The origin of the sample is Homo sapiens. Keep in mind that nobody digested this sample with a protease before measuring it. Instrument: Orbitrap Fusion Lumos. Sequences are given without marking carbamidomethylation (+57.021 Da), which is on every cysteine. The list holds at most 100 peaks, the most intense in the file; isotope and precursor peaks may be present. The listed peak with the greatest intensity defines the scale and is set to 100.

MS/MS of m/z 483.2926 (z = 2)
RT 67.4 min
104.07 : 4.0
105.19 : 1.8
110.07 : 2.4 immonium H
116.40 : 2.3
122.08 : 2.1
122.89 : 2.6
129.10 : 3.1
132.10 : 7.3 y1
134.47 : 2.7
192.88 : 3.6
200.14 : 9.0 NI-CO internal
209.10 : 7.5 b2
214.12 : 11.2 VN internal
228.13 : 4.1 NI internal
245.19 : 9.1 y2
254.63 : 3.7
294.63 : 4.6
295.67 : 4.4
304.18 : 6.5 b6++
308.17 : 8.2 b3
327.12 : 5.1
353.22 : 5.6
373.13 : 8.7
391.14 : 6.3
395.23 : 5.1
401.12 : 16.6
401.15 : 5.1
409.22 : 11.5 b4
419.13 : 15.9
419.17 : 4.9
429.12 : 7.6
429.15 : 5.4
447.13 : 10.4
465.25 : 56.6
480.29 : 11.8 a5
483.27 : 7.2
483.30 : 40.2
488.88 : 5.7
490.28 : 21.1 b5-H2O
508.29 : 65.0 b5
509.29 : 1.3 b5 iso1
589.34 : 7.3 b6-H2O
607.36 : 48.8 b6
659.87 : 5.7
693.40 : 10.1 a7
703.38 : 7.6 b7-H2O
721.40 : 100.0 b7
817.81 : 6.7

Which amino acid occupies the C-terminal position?
Leucine or isoleucine, i.e. L/I.

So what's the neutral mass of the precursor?
Neutral mass: 964.571 Da; formula: (m/z − 1.00728) × 2.

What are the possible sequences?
{"HAVTVVNIL": "99%"}

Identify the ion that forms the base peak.
The ion observed at m/z 721.40 is b7. It represents the first 7 residues (HAVTVVN), charge 1+.